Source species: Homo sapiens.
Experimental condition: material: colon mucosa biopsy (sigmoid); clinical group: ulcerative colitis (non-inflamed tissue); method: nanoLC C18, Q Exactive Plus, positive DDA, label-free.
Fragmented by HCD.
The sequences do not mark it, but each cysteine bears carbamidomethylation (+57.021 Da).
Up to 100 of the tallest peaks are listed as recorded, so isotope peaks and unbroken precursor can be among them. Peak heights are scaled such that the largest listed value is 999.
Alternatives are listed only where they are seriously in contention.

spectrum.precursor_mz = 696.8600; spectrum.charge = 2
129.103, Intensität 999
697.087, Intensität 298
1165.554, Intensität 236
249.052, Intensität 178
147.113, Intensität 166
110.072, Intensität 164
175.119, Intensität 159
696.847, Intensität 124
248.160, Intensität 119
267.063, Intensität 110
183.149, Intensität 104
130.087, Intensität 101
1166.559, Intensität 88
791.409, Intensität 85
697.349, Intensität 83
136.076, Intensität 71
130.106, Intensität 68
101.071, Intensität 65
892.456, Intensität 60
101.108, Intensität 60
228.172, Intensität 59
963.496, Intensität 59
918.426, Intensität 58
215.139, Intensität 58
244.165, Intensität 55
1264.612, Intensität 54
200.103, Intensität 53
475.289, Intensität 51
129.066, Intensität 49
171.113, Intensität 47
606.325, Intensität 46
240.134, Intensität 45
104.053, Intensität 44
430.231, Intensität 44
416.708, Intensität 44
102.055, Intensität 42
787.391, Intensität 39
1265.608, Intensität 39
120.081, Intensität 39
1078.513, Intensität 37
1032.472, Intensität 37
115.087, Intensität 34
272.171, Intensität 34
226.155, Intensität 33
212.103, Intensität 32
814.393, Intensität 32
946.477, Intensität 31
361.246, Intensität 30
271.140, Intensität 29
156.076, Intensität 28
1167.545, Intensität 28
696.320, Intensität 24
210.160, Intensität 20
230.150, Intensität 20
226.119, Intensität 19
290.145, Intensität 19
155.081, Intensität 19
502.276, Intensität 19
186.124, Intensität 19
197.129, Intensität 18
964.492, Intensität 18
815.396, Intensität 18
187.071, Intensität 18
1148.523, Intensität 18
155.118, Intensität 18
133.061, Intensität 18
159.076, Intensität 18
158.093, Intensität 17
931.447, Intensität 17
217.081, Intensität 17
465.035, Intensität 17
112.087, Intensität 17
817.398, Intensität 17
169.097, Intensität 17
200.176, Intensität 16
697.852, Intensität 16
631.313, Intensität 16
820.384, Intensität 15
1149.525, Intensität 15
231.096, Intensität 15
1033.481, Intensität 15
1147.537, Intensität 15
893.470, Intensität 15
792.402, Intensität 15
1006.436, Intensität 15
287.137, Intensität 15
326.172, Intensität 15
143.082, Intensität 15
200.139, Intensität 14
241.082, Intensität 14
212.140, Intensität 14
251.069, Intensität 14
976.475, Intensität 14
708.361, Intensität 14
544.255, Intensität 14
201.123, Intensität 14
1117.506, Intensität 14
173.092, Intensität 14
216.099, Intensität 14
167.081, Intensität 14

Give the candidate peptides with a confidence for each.
KVSDATGQMNLTK, 99%

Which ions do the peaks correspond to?
y1-H2O+ (129.10), y11+ (1165.55), y1+ (147.11), y2+ (248.16), y1-NH3+ (130.09), y11+ isotope (1166.56), y7+ (791.41), y1-H2O+ isotope (130.11), imm Q (101.07), y8+ (892.46), a1+ (101.11), b2+ (228.17), y9+ (963.50), b9+ (918.43), y12+ (1264.61), y4+ (475.29), y5+ (606.33), imm M (104.05), b4+ (430.23), b8+ (787.39), y12+ isotope (1265.61), y10+ (1078.51), b10+ (1032.47), y9-NH3+ (946.48), y3+ (361.25), b2-H2O+ (210.16), y2-H2O+ (230.15), y9+ isotope (964.49), y11-NH3+ (1148.52), a2+ (200.18), y11-NH3+ isotope (1149.53), b10+ isotope (1033.48), y11-H2O+ (1147.54), internal TGQ (287.14)

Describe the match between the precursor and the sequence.
From the calculated m/z, 696.8612, an error of -1.7 ppm follows.

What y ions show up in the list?
y1, y2, y3, y4, y5, y7, y8, y9, y10, y11 and y12.

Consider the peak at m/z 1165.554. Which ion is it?
For m/z 1165.554, the assignment is y11+: the last 11 residues (SDATGQMNLTK), charge 1+.